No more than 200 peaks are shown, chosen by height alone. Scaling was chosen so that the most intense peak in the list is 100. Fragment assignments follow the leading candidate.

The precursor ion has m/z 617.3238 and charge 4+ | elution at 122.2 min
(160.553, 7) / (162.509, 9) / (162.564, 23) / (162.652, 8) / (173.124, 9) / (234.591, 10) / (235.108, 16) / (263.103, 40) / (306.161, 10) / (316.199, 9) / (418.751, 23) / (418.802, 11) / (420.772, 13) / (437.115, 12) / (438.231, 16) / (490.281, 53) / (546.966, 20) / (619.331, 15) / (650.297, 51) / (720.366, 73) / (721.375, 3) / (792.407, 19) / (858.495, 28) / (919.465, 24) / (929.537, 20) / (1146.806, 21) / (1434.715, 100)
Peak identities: 306.161: y2; 490.281: y4; 619.331: y5; 720.366: y6; 919.465: y8; 1434.715: b12; 721.375: y6 isotope
Ranking:
#1 DNLHHKILMANFLAQTEALMR 90%
Mods: none; Elemental formula: C108H176N32O30S2; Monoisotopic mass: 2465.2672 Da; Mass error: -0.4 ppm; Share of listed intensity explained: 43%; Stretches of unproven order: D1-F12, A14-Q15, A18-L19, M20-R21

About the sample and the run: The sample derives from Carassius carassius. Experimental condition: material: brain; extract: phosphopeptides (TiO2 enrichment). Digestion was done with trypsin. Mass spectrometer: Q Exactive.